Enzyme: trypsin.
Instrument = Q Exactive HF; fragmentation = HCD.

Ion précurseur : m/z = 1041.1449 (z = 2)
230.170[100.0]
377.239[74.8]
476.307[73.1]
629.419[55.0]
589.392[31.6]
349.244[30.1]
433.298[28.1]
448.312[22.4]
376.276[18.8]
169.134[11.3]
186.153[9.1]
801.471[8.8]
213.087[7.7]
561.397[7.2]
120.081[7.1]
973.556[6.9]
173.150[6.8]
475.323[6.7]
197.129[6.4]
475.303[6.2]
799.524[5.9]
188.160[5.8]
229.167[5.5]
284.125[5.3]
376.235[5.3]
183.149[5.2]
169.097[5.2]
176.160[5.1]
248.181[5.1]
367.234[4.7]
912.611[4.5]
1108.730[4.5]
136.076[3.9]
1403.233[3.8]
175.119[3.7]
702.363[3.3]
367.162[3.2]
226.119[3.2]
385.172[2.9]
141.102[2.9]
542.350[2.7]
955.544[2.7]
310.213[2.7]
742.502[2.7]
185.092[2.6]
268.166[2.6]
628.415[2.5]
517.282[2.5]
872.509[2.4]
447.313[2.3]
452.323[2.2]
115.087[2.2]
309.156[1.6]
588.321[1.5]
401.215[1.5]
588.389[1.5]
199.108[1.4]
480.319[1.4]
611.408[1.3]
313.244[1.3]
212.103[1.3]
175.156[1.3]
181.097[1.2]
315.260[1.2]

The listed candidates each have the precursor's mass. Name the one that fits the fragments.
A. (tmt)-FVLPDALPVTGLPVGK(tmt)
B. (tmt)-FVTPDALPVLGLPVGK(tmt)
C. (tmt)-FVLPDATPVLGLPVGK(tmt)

(tmt)-FVLPDATPVLGLPVGK(tmt), option C. The number of matched b and y ions is 10 for A, 11 for B and 13 for C.

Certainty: near certain, 99%
Identified fragments: 230.170 = cleaved tag | 377.239 = b1 | 476.307 = b2 | 629.419 = y4 | 589.392 = b3 | 349.244 = a1 | 433.298 = y2 | 448.312 = a2 | 376.276 = y1 | 169.134 = internal-PV-CO | 801.471 = b5 | 213.087 = internal-PD | 561.397 = a3 | 120.081 = immonium F | 973.556 = b7 | 197.129 = internal-PV | 799.524 = y6 | 284.125 = internal-PDA | 367.234 = internal-PVLG | 912.611 = y7 | 1108.730 = y9 | 385.172 = internal-PDAT | 955.544 = b7-H2O | 310.213 = internal-VLP | 742.502 = y5 | 185.092 = internal-PD-CO | 268.166 = internal-GLP | 872.509 = b6 | 199.108 = internal-TP | 480.319 = internal-PVLGL | 611.408 = y4-H2O | 181.097 = internal-TP-H2O